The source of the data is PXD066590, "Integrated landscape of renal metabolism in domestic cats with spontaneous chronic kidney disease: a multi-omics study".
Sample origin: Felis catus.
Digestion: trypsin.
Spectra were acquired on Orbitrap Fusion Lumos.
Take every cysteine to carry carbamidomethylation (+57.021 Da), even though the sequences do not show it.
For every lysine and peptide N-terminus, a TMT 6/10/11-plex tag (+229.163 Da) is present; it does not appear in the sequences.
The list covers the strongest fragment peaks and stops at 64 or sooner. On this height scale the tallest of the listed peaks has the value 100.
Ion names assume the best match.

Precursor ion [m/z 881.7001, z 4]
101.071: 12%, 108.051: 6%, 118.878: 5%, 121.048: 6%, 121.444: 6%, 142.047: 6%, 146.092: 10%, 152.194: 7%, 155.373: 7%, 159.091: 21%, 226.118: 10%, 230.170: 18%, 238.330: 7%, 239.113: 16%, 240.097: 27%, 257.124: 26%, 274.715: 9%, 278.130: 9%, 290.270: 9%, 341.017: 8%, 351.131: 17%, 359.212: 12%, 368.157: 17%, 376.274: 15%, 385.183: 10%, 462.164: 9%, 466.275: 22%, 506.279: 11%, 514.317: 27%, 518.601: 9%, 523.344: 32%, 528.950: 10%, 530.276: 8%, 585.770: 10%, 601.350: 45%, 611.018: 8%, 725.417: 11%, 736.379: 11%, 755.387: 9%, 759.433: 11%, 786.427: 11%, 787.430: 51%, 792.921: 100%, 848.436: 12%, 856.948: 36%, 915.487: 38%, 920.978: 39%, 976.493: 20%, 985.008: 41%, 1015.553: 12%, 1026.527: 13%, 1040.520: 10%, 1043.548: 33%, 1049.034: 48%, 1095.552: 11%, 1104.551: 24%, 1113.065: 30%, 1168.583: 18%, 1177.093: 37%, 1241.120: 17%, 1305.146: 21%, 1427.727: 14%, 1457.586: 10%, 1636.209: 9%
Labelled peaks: 466.275 y4; 792.921 y13++; 528.950 y13+++; 856.948 y14++ +Q; 920.978 y15++ +Q; 985.008 y16++ +Q; 1049.034 y17++ +Q; 1113.065 y18++ +Q; 1177.093 y19++ +Q; 1241.120 y20++ +Q; 1305.146 y21++ +Q; 514.317 b3 +GLN; 601.350 b4 +S; 787.430 b5 +W; 915.487 b6 +Q; 1043.548 b7 +Q; 1427.727 b10 +QQQ; 848.436 y14-NH3++; 976.493 y16-NH3++; 1040.520 y17-NH3++; 1104.551 y18-NH3++; 1168.583 y19-NH3++; 1026.527 b7-NH3; 759.433 a5; 1015.553 a7; 226.118 internal-QP; 257.124 internal-QQ; 385.183 internal-QQQ; 101.071 Q immonium; 159.091 W immonium; 230.170 tag ion
Matches:
1. GLNSWQQQQQQQQQPQQQQQQPRPPPR | 99%
Modifications: only the fixed ones
Monoisotopic mass: 3522.7780 Da
Protein match: Tensin 1 (TNS1, A0ABI7Y9K7)
Position in protein: 792-818
Measured neutral mass: 3522.771 Da
Order not fixed by the main ion series: G1-N3, P15-R23, P24-R27